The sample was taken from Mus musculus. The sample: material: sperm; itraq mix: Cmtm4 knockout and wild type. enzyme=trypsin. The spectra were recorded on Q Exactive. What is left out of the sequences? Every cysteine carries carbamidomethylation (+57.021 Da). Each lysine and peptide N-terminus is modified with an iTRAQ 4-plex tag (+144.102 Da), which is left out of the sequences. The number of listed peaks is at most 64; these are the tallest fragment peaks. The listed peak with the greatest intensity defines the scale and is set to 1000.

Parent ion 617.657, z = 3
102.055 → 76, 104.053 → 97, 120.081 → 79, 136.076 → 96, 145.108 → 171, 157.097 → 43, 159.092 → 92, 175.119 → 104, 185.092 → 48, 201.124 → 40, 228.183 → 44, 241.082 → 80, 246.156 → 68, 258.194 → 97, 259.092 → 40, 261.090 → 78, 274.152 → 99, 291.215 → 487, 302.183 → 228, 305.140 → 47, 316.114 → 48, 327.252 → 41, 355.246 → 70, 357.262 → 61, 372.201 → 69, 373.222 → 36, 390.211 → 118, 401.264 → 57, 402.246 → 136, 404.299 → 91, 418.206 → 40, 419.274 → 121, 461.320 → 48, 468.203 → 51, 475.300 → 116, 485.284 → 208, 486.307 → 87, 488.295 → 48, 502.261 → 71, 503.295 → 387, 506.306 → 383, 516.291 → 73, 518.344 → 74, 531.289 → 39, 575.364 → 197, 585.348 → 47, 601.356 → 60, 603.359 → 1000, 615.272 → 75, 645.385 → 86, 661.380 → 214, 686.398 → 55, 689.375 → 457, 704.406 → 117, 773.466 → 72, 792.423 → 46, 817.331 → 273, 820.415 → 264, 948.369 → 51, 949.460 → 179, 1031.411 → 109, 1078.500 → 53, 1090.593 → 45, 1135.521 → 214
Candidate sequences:
1. TGSLWMEEGLPSQK: confident
Mods: only the fixed ones
Formula: C76[13C]6H131N19[15N]2O25S
Theoretical neutral mass: 1849.9488 Da
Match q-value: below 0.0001
Neutral mass: 1849.949 Da
Peaks accounted for: 291.215 is y1 +K | 419.274 is y2 +Q | 506.306 is y3 +S | 603.359 is y4 +P | 302.183 is y4++ | 773.466 is y6 +GL | 246.156 is b1 +T | 390.211 is b3 +GS | 503.295 is b4 +L | 689.375 is b5 +W | 820.415 is b6 +M | 949.460 is b7 +E | 1078.500 is b8 +E | 1135.521 is b9 +G | 401.264 is y2-H2O | 402.246 is y2-NH3 | 488.295 is y3-H2O | 585.348 is y4-H2O | 372.201 is b3-H2O | 485.284 is b4-H2O | 475.300 is a4 | 661.380 is a5 | 792.423 is a6 | 157.097 is internal PS-CO | 185.092 is internal PS | 201.124 is internal SL | 241.082 is internal EE-H2O | 259.092 is internal EE | 261.090 is internal ME | 316.114 is internal EEG | 102.055 is Imm-E | 104.053 is Imm-M | 159.092 is Imm-W | 145.108 is cleaved tag